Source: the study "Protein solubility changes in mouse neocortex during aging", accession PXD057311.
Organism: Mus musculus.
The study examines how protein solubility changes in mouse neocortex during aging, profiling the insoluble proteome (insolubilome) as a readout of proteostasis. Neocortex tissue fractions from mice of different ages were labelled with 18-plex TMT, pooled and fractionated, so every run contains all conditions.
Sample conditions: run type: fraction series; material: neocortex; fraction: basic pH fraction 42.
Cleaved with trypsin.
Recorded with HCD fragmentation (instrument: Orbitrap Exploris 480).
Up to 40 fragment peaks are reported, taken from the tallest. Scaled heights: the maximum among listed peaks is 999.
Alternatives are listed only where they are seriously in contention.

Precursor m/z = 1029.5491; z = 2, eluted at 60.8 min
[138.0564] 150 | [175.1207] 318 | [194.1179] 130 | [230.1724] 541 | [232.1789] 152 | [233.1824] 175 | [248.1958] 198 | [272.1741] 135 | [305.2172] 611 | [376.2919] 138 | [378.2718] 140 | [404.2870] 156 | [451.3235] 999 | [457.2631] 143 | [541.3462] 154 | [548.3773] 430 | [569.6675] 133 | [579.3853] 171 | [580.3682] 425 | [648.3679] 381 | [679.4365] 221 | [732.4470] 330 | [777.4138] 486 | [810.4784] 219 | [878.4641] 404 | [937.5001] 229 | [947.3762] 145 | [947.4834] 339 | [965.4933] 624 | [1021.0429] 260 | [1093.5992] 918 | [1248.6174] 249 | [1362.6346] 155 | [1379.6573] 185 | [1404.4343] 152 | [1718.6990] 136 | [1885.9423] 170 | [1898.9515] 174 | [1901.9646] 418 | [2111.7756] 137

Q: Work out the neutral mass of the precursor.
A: Subtract 1.00728 from the m/z and multiply the result by 2: 2057.084 Da.

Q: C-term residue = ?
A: Lysine, K.

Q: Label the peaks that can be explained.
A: 451.32 (y1 +K(tmtpro)), 580.37 (y2 +E), 679.44 (y3 +V), 810.48 (y4 +M), 1093.60 (y7 +PGE), 648.37 (b3 +(tmtpro)-TNQ), 777.41 (b4 +E), 878.46 (b5 +T), 965.49 (b6 +S), 1248.62 (b9 +PGE), 1379.66 (b10 +M), 947.48 (b6-H2O), 1362.63 (b10-NH3), 378.27 (a1), 937.50 (a6), 1021.04 (prec-NH3^2), 305.22 (cleaved tag)

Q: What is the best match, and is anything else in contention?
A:
- (tmtpro)-TNQETSPGEMVEK(tmtpro) [confident]

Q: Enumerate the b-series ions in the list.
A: b3, b4, b5, b6, b9 and b10.

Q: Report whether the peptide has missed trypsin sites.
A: None.

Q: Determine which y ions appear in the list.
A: y1, y2, y3, y4 and y7.

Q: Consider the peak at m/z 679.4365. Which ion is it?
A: At m/z 679.4365 the ion is y3, which denotes the last 3 residues (VEK), charge 1+.